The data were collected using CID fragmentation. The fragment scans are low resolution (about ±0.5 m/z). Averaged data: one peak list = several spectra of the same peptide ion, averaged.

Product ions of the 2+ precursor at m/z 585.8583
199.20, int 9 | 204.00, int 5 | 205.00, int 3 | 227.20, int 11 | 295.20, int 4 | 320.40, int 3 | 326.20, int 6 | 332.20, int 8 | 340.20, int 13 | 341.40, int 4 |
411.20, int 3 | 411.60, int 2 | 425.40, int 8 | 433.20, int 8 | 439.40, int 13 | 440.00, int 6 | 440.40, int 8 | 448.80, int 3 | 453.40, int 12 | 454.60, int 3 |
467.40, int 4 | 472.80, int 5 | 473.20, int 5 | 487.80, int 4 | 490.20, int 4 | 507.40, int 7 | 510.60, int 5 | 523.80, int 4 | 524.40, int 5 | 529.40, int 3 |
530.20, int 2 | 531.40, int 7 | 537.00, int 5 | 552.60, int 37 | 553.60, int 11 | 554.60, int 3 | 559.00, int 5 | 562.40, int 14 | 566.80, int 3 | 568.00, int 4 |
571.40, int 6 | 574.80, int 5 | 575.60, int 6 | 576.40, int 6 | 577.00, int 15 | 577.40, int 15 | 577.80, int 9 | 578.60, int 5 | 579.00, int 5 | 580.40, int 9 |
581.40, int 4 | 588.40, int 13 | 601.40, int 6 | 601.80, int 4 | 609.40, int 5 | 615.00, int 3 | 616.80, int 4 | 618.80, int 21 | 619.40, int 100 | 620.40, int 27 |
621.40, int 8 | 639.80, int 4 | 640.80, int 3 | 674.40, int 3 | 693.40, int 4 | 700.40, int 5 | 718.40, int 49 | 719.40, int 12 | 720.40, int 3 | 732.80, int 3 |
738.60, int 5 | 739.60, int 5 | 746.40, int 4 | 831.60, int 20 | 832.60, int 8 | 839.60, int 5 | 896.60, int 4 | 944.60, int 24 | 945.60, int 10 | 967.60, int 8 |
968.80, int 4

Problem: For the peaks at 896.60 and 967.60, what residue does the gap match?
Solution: The interval measures 71.00 and matches alanine (A), residue mass 71.04.

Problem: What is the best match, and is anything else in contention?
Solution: {"IILLVGETGAGK": "confident, 99%"}

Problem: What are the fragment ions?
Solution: 619.40 = y7+, 718.40 = y8+, 552.60 = b5+, 620.40 = y7+ isotope, 944.60 = y10+, 831.60 = y9+, 577.00 = prec-H2O++, 562.40 = y6+, 340.20 = b3+, 453.40 = b4+, 719.40 = y8+ isotope, 227.20 = b2+, 553.60 = b5+ isotope, 945.60 = y10+ isotope, 199.20 = a2+, 425.40 = a4+, 433.20 = y5+, 967.60 = b10+, 832.60 = y9+ isotope, 332.20 = y4+, 601.40 = y7-H2O+, 700.40 = y8-H2O+, 524.40 = a5+, 738.60 = b7+, 609.40 = b6+, 839.60 = b8+, 896.60 = b9+

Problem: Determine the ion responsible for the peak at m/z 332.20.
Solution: Peak m/z 332.20 -> y4+: the last 4 residues (GAGK), charge 1+.

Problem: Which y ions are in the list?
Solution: y4, y5, y6, y7, y8, y9 and y10.

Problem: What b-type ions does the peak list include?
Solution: b2, b3, b4, b5, b6, b7, b8, b9 and b10.